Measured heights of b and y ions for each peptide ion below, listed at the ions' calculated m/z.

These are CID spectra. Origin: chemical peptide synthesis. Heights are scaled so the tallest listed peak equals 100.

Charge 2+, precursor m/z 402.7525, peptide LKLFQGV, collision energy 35
118.086 3 y1
175.108 25 y2
242.186 70 b2
303.166 78 y3
315.702 2 b5(2+)
344.213 5 b6(2+)
355.270 10 b3
450.235 15 y4
502.339 19 b4
563.319 100 y5
630.397 38 b5
687.419 15 b6
691.414 14 y6

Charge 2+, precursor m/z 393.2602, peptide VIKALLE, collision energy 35
148.060 16 y1
213.160 28 b2
261.145 10 y2
319.734 4 b6(2+)
343.726 1 y6(2+)
374.229 1 y3
412.292 1 b4
445.266 3 y4
525.376 9 b5
573.361 100 y5
638.460 30 b6
686.445 9 y6

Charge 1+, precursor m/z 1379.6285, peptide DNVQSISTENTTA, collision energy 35
457.204 1 b4
544.236 2 b5
636.284 3 y6
657.320 15 b6
723.316 35 y7
744.352 8 b7
836.400 9 y8
845.400 7 b8
923.432 16 y9
974.443 39 b9
1051.490 15 y10
1088.485 19 b10
1150.559 6 y11
1189.533 100 b11
1264.602 3 y12
1290.581 50 b12

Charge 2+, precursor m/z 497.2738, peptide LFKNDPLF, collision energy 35
166.086 30 y1
261.160 27 b2
279.170 4 y2
358.192 8 b6(2+)
376.223 31 y3
389.255 2 b3
414.734 100 b7(2+)
440.732 8 y7(2+)
491.250 1 y4
605.293 3 y5
618.325 35 b5
715.377 11 b6
733.388 88 y6
828.461 61 b7
880.456 14 y7

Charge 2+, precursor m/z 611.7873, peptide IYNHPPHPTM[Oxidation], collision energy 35
267.101 7 y2
277.155 22 b2
313.158 18 b5(2+)
364.154 31 y3
391.198 10 b3
416.692 6 y7(2+)
430.214 4 b7(2+)
473.714 28 y8(2+)
478.741 9 b8(2+)
501.213 12 y4
528.257 76 b4
529.264 100 b9(2+)
555.245 34 y9(2+)
598.265 10 y5
625.309 9 b5
695.318 57 y6
722.362 3 b6
832.377 13 y7
859.421 61 b7
946.420 12 y8
956.474 6 b8
1057.521 28 b9

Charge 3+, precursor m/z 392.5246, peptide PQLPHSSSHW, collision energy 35
205.097 50 y1
226.119 28 b2
287.161 100 b5(2+)
330.677 28 b6(2+)
339.203 17 b3
342.156 6 y2
370.659 33 y6(2+)
374.193 22 b7(2+)
419.186 17 y7(2+)
436.255 17 b4
475.728 44 y8(2+)
486.238 94 b9(2+)
516.220 11 y4
539.757 17 y9(2+)
603.252 67 y5

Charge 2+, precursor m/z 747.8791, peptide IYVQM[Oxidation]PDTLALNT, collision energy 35
234.108 10 y2
277.155 7 b2
347.193 10 y3
376.223 10 b3
418.230 10 y4
504.282 14 b4
531.314 14 y5
632.361 76 y6
651.317 100 b5
844.441 79 y8
863.397 10 b7
964.444 17 b8
991.477 21 y9
1077.529 38 b9
1119.535 14 y10
1148.566 48 b10
1261.650 72 b11

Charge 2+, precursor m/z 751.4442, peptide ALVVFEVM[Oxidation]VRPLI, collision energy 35
284.197 8 b3
372.725 2 y6(2+)
383.265 6 b4
498.340 100 y4
530.334 8 b5
560.315 6 y9(2+)
580.828 2 b10(2+)
597.408 27 y5
609.849 9 y10(2+)
629.355 4 b11(2+)
659.376 27 b6
685.897 5 b12(2+)
715.926 3 y12(2+)
744.444 11 y6
758.445 4 b7
843.512 24 y7
905.480 26 b8
972.555 25 y8
1004.549 81 b9
1119.623 34 y9
1160.650 4 b10
1218.692 9 y10

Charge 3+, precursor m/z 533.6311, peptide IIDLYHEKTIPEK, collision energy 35
227.175 4 b2
342.202 2 b3
373.208 2 y3
572.803 4 y9(2+)
629.346 6 y10(2+)
686.859 100 y11(2+)
726.890 1 b12(2+)
743.401 15 y12(2+)